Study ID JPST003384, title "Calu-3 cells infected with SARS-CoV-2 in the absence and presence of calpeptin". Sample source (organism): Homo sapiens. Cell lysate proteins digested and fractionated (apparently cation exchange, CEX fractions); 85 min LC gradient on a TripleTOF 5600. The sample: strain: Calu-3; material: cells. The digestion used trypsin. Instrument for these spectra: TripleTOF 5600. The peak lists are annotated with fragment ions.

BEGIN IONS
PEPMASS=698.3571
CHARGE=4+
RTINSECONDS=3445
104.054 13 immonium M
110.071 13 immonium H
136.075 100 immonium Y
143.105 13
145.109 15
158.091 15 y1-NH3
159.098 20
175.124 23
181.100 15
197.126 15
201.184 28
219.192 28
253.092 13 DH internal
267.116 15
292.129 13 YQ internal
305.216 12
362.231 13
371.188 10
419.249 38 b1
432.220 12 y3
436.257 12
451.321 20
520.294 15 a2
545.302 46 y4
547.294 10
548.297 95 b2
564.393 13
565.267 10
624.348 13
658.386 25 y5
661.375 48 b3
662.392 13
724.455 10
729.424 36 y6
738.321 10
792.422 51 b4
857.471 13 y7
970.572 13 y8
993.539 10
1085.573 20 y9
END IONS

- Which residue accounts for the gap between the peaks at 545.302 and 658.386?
  They sit 113.084 apart, and that matches leucine or isoleucine (L/I) (residue mass 113.084).

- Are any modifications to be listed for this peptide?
  Yes (an iTRAQ 8-plex tag on the N-terminus).

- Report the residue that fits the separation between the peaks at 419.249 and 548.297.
  The residue mass of glutamate (E) is 129.043, which matches the gap of 129.048.

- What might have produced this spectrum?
  [+304.2054]-NELMYQLEQDHDLQAILQER (prob. 99%)

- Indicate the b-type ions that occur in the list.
  b1, b2, b3 and b4.

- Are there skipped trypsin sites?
  None.

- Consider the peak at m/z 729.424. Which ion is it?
  m/z 729.424 = y6; the last 6 residues (AILQER), charge 1+.

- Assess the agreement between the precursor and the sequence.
  Compared with the calculated m/z (698.3563), the error amounts to +1.1 ppm.